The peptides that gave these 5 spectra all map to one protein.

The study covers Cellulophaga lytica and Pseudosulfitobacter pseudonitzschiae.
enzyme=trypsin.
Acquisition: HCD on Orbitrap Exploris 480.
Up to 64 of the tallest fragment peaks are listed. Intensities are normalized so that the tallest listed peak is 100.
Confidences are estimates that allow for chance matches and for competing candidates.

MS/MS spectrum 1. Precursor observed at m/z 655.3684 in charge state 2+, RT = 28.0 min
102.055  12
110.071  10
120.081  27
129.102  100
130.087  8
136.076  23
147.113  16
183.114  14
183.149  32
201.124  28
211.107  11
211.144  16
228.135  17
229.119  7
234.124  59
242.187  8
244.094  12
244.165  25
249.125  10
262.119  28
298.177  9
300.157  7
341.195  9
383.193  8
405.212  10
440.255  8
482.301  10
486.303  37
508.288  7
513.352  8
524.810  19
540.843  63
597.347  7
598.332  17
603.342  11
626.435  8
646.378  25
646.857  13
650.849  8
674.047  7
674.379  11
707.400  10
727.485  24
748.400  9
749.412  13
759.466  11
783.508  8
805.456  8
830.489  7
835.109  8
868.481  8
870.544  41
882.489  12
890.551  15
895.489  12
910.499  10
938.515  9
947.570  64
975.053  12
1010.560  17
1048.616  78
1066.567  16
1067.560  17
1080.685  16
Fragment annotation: 147.11: y1 | 244.17: y2 | 513.35: y4 | 626.44: y5 | 727.49: y6 | 890.55: y7 | 947.57: y8 | 1048.62: y9 | 524.81: y9²⁺ | 262.12: b2 | 1066.57: b9 | 129.10: y1-H2O | 130.09: y1-NH3 | 234.12: a2 | 646.86: precursor-NH3²⁺ | 120.08: F immonium | 136.08: Y immonium
Peptide: NFTGYTIRIPK - confident

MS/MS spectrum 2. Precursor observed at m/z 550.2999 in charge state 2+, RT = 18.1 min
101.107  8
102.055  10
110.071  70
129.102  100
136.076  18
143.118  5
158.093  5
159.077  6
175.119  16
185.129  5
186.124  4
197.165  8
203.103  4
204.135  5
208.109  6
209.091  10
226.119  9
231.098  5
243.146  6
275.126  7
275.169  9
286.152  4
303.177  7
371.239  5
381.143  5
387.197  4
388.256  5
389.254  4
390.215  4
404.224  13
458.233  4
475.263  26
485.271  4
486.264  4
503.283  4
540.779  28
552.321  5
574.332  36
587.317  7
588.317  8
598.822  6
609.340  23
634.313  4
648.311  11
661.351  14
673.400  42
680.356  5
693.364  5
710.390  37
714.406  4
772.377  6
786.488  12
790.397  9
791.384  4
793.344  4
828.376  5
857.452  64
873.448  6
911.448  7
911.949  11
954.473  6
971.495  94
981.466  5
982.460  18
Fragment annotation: 175.12: y1 | 389.25: y3 | 552.32: y4 | 609.34: y5 | 710.39: y6 | 857.45: y7 | 971.50: y8 | 243.15: b2 | 390.22: b3 | 158.09: y1-NH3 | 371.24: y3-H2O | 693.36: y6-NH3 | 954.47: y8-NH3 | 226.12: b2-NH3 | 101.11: a1 | 136.08: Y immonium
Peptide: KNFTGYTIR - confident

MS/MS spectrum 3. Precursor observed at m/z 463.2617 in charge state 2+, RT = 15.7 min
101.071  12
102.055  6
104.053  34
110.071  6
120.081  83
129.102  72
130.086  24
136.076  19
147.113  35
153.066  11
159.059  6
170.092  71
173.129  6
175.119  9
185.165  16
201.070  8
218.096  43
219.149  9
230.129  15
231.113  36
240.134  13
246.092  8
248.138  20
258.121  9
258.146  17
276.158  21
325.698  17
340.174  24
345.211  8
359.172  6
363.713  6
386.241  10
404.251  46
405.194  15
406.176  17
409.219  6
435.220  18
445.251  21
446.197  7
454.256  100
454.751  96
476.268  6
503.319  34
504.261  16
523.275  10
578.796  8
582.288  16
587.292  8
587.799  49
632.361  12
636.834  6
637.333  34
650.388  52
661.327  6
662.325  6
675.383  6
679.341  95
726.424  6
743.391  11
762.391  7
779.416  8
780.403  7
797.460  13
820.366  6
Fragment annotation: 147.11: y1 | 276.16: y2 | 404.25: y3 | 503.32: y4 | 650.39: y5 | 325.70: y5²⁺ | 797.46: y6 | 779.42: b6 | 129.10: y1-H2O | 130.09: y1-NH3 | 258.15: y2-H2O | 386.24: y3-H2O | 258.12: b2-H2O | 405.19: b3-H2O | 406.18: b3-NH3 | 504.26: b4-H2O | 632.36: b5-H2O | 762.39: b6-NH3 | 101.07: a1 | 248.14: a2 | 454.26: precursor-H2O²⁺ | 454.75: precursor-NH3²⁺ | 102.06: E immonium | 120.08: F immonium
Peptide: QFFVKEK - confident

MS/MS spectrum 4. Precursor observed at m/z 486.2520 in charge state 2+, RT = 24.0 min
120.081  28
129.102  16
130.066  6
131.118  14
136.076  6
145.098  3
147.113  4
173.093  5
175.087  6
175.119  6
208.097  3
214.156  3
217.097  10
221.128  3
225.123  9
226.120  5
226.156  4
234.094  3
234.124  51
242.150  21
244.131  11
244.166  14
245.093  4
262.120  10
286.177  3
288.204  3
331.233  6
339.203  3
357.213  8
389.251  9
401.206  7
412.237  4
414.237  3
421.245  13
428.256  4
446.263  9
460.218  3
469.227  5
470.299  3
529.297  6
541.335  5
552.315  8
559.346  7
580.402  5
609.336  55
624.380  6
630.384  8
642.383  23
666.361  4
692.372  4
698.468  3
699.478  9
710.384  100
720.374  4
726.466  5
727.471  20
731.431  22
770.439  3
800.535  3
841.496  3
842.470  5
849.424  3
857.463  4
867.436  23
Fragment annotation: 175.12: y1 | 288.20: y2 | 389.25: y3 | 552.32: y4 | 609.34: y5 | 710.38: y6 | 262.12: b2 | 692.37: y6-H2O | 245.09: b2-NH3 | 234.12: a2 | 120.08: F immonium | 136.08: Y immonium
Peptide: NFTGYTIR - confident
Looks chimeric with: IQTAIDKLA, charge 2, m/z 486.79; its peaks: 242.15: b2 | 331.23: y3 | 414.24: b4 | 446.26: y4 | 559.35: y5 | 630.38: y6 | 731.43: y7 | 770.44: b7

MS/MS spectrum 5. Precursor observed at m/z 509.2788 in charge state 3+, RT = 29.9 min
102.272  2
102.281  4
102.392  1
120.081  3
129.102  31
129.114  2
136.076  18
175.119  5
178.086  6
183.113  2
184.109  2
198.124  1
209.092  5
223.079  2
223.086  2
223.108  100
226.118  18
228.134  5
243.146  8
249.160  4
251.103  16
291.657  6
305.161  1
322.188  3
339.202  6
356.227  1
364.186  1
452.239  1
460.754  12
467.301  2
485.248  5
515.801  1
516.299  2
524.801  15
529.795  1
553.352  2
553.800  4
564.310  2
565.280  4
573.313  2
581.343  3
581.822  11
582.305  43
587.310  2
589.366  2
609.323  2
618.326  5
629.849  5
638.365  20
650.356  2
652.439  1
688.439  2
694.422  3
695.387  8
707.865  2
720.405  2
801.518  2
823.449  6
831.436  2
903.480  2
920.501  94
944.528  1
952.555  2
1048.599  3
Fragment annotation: 175.12: y1 | 322.19: y2 | 485.25: y3 | 582.31: y4 | 291.66: y4²⁺ | 695.39: y5 | 823.45: y6 | 920.50: y7 | 460.75: y7²⁺ | 1048.60: y8 | 524.80: y8²⁺ | 581.82: y9²⁺ | 638.37: y10²⁺ | 251.10: b2 | 364.19: b3 | 831.44: b7 | 944.53: b8 | 305.16: y2-NH3 | 565.28: y4-NH3 | 903.48: y7-NH3 | 452.24: y7-NH3²⁺ | 573.31: y9-NH3²⁺ | 629.85: y10-NH3²⁺ | 223.11: a2 | 198.12: PQ-CO internal | 226.12: PQ internal | 228.13: LN internal | 243.15: NK internal | 339.20: PQL internal | 356.23: LNK internal | 467.30: KPQL internal | 120.08: F immonium | 129.11: R immonium | 136.08: Y immonium
Peptide: SYLNKPQLPYFR - confident

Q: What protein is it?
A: Signal peptidase I (Celly_0251, F0RH48, Cellulophaga lytica).

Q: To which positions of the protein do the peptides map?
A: SYLNKPQLPYFR (196-207), QFFVKEK (231-237), KNFTGYTIR (306-314), NFTGYTIR (307-314), NFTGYTIRIPK (307-317).

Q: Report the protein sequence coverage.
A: Together they cover 31 out of 564 residues (5%).